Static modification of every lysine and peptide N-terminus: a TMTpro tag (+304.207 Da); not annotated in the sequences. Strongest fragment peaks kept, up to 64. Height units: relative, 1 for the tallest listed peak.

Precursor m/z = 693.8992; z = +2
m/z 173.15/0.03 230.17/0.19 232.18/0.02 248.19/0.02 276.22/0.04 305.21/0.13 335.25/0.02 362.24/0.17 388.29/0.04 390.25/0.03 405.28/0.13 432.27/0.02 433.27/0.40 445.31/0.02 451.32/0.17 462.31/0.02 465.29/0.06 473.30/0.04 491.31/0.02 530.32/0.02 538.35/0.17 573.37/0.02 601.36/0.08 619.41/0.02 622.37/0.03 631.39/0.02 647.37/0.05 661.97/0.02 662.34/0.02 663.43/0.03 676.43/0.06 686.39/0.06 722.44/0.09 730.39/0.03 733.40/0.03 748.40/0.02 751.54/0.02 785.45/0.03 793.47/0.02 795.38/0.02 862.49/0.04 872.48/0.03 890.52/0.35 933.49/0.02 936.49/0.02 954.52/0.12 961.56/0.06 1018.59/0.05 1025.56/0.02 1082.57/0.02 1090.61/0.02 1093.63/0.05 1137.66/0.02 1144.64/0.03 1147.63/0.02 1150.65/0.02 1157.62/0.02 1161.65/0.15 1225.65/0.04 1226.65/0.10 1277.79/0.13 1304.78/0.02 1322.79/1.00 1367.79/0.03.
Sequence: GAPAM(ox)TSK [very strong, 99%]
Formula: C47[13C]14H105N11[15N]4O18S | Mass error: +0.3 ppm | Backbone bonds with an ion: 7 of 7 | Taxon: Mus musculus | Neutral mass: 1385.784 Da
What each peak is:
m/z 305.21: whole tag
m/z 362.24: b(1)
m/z 405.28: a(2)
m/z 433.27: b(2)
m/z 451.32: y(1)
m/z 530.32: b(3)
m/z 538.35: y(2)
m/z 573.37: a(4)
m/z 601.36: b(4)
m/z 622.37: y(3)-17
m/z 722.44: y(4)-64
m/z 730.39: b(5)-18
m/z 748.40: b(5)
m/z 785.45: b(6)-64
m/z 793.47: y(5)-64
m/z 872.48: b(7)-64
m/z 890.52: y(6)-64
m/z 954.52: y(6)
m/z 961.56: y(7)-64
m/z 1025.56: y(7)

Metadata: Taxonomy: Mus musculus. Sample conditions: strain: C57BL/6J; genotype: wild type; mixed in run: ages 6, 15, 24 and 30 months. For digestion, trypsin was used. Mass spectrometer used: Orbitrap Fusion Lumos.